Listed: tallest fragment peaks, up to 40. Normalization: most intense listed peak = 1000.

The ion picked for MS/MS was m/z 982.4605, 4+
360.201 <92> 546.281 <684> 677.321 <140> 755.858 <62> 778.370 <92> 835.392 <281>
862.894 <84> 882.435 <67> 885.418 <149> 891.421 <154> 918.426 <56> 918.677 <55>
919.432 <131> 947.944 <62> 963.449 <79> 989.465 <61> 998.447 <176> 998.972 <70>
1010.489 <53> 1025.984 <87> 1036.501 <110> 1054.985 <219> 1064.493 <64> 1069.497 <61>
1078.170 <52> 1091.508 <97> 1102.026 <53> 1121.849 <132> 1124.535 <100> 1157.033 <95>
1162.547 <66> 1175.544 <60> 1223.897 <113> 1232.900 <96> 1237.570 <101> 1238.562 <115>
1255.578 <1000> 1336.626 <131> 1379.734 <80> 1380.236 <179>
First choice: VSAPPGSSAQQNMPPQM[Oxidation]MGGPIQASAEVAQQGTMWQGR 85%
Modified residues: oxidation on M17
Monoisotopic mass: 3925.7968 Da
Explained intensity: 60%
Backbone bonds with an ion: 15 of 37
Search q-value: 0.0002
From protein: AT-rich interactive domain-containing protein 1A (Arid1a, A2BH40)
Location: 1465-1502
Observed mass: 3925.813 Da
Ions assigned: y3 360.201 | y4 546.281 | y5 677.321 | y6 778.370 | y7 835.392 | b10 882.435 | y8 963.449 | b11 1010.489 | y20++ 1036.501 | y9 1091.508 | y21++ 1102.026 | b12 1124.535 | y10 1162.547 | y22++ 1175.544 | b13-H2O 1237.570 | b13-NH3 1238.562 | b13 1255.578 | y25++ 1336.626

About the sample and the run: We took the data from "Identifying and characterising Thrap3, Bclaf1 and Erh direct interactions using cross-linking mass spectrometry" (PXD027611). The sample under study is from Mus musculus. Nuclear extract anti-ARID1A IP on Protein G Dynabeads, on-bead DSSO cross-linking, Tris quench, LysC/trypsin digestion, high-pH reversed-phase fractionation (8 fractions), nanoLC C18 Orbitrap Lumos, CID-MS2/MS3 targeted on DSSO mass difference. Experimental condition: strain: mouse embryonic stem cells; material: nuclear extract; treatment: DSSO cross-linking; extract: anti-ARID1A immunoprecipitation, high-pH reversed-phase fractionated. The proteins had been digested by trypsin. For these measurements the instrument was Orbitrap Fusion Lumos and fragmentation was done by CID.